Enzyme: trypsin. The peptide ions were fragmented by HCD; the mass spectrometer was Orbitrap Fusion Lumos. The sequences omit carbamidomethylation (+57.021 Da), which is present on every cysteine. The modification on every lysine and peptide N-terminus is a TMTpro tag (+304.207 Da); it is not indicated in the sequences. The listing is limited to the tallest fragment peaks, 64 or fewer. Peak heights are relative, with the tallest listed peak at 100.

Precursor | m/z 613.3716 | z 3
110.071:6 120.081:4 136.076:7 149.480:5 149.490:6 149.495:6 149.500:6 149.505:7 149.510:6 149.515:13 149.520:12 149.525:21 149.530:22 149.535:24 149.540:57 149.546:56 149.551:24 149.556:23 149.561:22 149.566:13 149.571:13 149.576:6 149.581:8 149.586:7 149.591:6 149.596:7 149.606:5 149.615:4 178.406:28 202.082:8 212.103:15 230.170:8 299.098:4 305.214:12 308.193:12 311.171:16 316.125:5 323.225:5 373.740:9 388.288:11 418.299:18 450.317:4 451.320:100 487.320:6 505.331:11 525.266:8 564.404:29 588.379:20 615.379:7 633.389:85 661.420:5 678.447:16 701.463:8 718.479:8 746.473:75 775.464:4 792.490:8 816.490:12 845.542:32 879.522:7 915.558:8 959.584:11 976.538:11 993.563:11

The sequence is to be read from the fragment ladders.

For the precursor at m/z 613.3716 in charge state 3+, the neutral mass is 1837.093 Da.

Start at 19.018 (water plus a proton) and follow the y series from the C-terminus:
y1 451.320: +432.302 = K(+304.21)
y2 564.404: +113.084 = L/I
y3 678.447: +114.043 = N
y4 792.490: +114.043 = N
y5 879.522: +87.032 = S
y6 993.563: +114.041 = N
Subtract the last y ion from the whole peptide (MH+): 844.54 = residues left unassigned

b ions, from the N-terminus, starting at a proton (1.007):
b1 418.299: +417.292 = L/I with the terminal +304.21
b2 505.331: +87.032 = S
b3 633.389: +128.058 = Q
b4 746.473: +113.084 = L/I
b5 845.542: +99.069 = V
b6 959.584: +114.042 = N

Peptide matched to the spectrum: LSQLVNSNNLK, computed mass 1837.092 Da. Telling L from I takes more than these masses.

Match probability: 99%
Ion assignments:
y1: 451.320
y2: 564.404
y3: 678.447
y4: 792.490
y5: 879.522
y6: 993.563
b1: 418.299
b2: 505.331
b3: 633.389
b4: 746.473
b5: 845.542
b6: 959.584
y3-NH3: 661.420
y4-NH3: 775.464
y6-NH3: 976.538
b2-H2O: 487.320
b3-H2O: 615.379
a4: 718.479
internal NS: 202.082
internal NSN: 316.125
tag ion: 305.214